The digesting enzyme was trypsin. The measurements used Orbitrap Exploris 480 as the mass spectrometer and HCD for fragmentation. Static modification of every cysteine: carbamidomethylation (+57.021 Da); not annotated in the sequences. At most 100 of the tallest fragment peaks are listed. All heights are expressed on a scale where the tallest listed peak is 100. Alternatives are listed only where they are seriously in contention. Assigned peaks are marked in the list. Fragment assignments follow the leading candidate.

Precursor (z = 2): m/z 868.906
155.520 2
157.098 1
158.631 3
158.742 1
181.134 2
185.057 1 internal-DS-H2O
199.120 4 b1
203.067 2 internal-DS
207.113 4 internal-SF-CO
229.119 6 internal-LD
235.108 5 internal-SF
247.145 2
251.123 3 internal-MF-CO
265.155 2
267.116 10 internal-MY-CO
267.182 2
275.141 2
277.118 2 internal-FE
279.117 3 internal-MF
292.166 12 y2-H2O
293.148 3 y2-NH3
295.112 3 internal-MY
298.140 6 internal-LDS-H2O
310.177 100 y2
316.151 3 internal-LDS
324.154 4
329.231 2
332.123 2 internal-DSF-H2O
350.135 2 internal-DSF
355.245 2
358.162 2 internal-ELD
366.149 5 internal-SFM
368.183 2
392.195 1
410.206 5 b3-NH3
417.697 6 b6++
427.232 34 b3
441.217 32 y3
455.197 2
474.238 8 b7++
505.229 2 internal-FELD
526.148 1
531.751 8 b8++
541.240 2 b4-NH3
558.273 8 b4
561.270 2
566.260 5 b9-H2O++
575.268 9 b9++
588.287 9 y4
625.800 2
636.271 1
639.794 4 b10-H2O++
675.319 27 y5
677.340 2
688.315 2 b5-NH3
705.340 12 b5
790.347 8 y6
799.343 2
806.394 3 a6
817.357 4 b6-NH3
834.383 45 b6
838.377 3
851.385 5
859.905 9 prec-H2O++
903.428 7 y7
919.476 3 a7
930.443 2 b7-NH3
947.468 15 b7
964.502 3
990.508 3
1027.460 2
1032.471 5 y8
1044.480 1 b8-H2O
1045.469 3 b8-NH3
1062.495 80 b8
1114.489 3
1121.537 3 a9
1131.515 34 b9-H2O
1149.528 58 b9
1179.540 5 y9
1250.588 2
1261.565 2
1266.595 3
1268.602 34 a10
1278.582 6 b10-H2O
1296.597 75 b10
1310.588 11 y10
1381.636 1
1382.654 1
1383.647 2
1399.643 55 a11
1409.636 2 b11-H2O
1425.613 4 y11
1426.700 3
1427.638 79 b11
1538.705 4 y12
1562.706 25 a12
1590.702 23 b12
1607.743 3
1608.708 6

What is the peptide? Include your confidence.
(ac)-RLDMFELDSFMYK [strong]

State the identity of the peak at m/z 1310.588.
It is y10 at m/z 1310.588: the last 10 residues (MFELDSFMYK), charge 1+.